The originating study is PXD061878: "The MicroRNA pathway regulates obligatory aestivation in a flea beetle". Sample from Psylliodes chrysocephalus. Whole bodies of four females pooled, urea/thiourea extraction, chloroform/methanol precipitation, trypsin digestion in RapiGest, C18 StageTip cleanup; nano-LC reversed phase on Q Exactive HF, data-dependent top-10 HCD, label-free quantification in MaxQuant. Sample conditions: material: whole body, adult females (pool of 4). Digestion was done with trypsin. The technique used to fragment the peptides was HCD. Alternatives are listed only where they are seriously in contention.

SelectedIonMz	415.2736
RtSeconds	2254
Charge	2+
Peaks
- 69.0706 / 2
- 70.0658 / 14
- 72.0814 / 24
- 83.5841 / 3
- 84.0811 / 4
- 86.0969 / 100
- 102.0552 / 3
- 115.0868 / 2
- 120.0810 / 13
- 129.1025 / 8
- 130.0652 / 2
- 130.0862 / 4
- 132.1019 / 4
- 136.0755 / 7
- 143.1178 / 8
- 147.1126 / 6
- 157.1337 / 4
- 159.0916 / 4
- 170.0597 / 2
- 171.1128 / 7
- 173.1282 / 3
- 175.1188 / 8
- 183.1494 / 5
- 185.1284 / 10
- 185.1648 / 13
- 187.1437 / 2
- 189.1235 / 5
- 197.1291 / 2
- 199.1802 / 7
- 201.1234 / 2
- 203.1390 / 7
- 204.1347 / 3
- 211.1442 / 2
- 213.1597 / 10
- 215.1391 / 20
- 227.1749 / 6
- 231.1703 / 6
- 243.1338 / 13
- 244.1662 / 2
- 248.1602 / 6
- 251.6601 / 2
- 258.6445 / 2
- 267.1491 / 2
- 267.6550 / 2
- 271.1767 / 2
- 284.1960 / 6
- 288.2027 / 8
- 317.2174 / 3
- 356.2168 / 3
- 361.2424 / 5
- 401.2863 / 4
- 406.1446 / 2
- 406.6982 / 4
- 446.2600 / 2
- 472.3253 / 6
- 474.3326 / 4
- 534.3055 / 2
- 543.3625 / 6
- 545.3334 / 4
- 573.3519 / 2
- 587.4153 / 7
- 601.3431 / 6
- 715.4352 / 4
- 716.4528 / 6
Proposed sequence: LLELITK (45%); or IIEILTK (45%); or ILELITK (10%)
The I/L forms fit the peaks equally well.
Fragment ions for the first candidate: y1 (147.11); y2 (248.16); y3 (361.24); y4 (474.33); y6 (716.45); b2 (227.17); b3 (356.22); y1-H2O (129.10); y1-NH3 (130.09); a2 (199.18); immonium K-NH3 (84.08); immonium L/I (86.10); immonium E (102.06)
Probably mixed in: LGLVELGK, charge 2, m/z 414.76; its peaks: b2 (171.11); y2 (204.13); b3 (284.20); y3 (317.22); y4 (446.26); y7 (715.44)